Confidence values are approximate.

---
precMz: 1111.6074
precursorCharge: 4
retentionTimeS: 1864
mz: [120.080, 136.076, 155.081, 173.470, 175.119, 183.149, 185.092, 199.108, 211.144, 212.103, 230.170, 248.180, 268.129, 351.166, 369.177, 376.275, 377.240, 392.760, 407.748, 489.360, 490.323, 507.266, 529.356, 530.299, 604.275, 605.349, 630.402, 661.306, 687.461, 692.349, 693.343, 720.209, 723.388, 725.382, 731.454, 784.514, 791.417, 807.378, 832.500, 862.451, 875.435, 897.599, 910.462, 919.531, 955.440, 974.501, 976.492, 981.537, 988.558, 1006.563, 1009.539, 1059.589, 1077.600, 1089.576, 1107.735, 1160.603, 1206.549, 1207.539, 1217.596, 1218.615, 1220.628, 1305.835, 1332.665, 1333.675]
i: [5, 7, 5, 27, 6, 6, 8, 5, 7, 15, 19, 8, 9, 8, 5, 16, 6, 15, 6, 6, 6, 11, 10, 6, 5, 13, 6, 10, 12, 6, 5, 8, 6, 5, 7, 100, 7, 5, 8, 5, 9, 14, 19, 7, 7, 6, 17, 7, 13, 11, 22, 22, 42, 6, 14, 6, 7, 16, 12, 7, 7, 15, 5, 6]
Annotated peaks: int PI-CO at 183.149 | int PS at 185.092 | int TP at 199.108 | int PI at 211.144 | intact tag at 230.170 | y1 at 376.275 | y5^2+ at 392.760 | y2 at 489.360 | b3 at 529.356 | b4 at 630.402 | y4 at 687.461 | b5 at 731.454 | y5 at 784.514 | b6 at 832.500 | y6 at 897.599 | b7 at 919.531 | b8-H2O at 988.558 | b8 at 1006.563 | b9-H2O at 1059.589 | b9 at 1077.600 | y8 at 1107.735 | y10 at 1305.835
Peptide candidates:
* [+229.1629]-SLVTTTSSAPSTTAATPSNSALTTTTTTQQPTPILPPTLK[+229.1629] | 90%
Elemental formula: C187[13C]8H330N46[15N]2O68; Error: -1.0 ppm; Share of listed intensity explained: 50%; Cleavages seen: 14 of 39; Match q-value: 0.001; Protein match: Peroxisomal membrane protein PEX14 (CTHT_0004920, G0RY02); Neutral mass: 4442.400 Da

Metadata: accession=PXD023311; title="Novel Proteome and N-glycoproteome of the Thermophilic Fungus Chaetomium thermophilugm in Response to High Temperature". Taxonomy: Thermochaetoides thermophila. Experimental condition: strain: CGMCC 3.17990; material: mycelium; medium: CCM medium; time: 3 days growth; temperature: 30, 50 and 55 °C mixed in one TMT set; fraction: 3. Proteolytic enzyme: trypsin. Instrument and fragmentation method: Q Exactive Plus, HCD.